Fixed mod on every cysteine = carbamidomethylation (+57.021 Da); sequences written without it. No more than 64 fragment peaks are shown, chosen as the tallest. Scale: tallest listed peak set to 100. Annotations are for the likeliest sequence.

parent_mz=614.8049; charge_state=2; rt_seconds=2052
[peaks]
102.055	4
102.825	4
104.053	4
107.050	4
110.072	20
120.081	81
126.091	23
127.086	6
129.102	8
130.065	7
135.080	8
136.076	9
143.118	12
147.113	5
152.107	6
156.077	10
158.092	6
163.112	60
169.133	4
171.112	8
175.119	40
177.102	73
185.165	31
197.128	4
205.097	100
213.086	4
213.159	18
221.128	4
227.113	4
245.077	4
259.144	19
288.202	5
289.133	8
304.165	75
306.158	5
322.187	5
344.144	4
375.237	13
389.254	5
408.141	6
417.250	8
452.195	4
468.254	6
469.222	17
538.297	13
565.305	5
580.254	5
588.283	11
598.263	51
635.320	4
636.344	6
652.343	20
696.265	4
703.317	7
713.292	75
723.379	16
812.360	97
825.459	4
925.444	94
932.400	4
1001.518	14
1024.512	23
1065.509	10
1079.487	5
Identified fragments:
m/z 175.12: y1 +R
m/z 306.16: y2 +M
m/z 469.22: y3 +Y
m/z 598.26: y4 +E
m/z 713.29: y5 +D
m/z 812.36: y6 +V
m/z 925.44: y7 +L
m/z 1024.51: y8 +V
m/z 205.10: b2 +GF
m/z 304.17: b3 +V
m/z 417.25: b4 +L
m/z 158.09: y1-NH3
m/z 289.13: y2-NH3
m/z 452.20: y3-NH3
m/z 580.25: y4-H2O
m/z 696.27: y5-NH3
m/z 177.10: a2
m/z 389.25: a4
m/z 185.17: internal VL-CO
m/z 213.16: internal VL
m/z 245.08: internal DE
m/z 344.14: internal VDE
m/z 408.14: internal DEY
m/z 102.06: immonium E
m/z 104.05: immonium M
m/z 120.08: immonium F
m/z 136.08: immonium Y
Proposed sequence: GFVLVDEYMR
Confidence: confident, 99%
Elemental formula: C56H85N13O16S; Precursor error: -0.4 ppm; Explained intensity: 70%; Protein match: Dihydrolipoyl dehydrogenase (pdhL, Q9S2Q6); Species: Streptomyces coelicolor; Order taken from the database: G1-F2

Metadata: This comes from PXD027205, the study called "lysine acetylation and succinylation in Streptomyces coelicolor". The origin of the sample is Streptomyces coelicolor. The protein sample was treated with trypsin for digestion. Instrument: Q Exactive HF-X, HCD.